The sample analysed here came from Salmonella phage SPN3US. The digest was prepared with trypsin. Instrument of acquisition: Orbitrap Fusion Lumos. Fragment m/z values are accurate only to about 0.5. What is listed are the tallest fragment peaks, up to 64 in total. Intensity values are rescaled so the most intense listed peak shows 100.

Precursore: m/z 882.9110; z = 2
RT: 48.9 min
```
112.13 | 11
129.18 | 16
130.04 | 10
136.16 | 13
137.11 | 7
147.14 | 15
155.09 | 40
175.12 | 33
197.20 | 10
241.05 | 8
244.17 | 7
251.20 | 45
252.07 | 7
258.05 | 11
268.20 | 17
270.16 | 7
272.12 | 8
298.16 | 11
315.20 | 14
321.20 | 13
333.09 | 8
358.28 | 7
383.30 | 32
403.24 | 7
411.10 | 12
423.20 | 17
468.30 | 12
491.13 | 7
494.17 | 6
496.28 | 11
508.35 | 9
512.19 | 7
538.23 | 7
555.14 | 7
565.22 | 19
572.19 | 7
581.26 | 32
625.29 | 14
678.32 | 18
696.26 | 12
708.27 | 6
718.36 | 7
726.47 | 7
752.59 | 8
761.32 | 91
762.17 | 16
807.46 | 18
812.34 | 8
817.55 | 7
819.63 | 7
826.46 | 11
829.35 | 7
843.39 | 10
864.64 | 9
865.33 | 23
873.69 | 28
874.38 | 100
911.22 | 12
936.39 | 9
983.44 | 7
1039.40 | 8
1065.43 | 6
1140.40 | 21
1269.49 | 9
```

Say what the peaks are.
761.32 y13^2+, 175.12 y1, 873.69 p-18^2+, 565.22 y5, 678.32 y6, 807.46 y7, 321.20 y2-17, 136.16 Imm-Y, 508.35 y4, 936.39 y8, 812.34 b7-17, 491.13 y4-17, 829.35 b7, 244.17 b2, 572.19 b5, 555.14 b5-17, 1065.43 y9

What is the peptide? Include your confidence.
  QDGRDQEEEIGGLYR [0.99]

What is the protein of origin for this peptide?
Putative DNA-directed RNA polymerase beta subunit 4 (SPN3US_0240, G5DEY3), residues 172 to 186.

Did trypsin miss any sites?
No cut occurred after R4, so the count is 1.

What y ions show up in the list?
y1, y4, y5, y6, y7, y8, y9 and y13.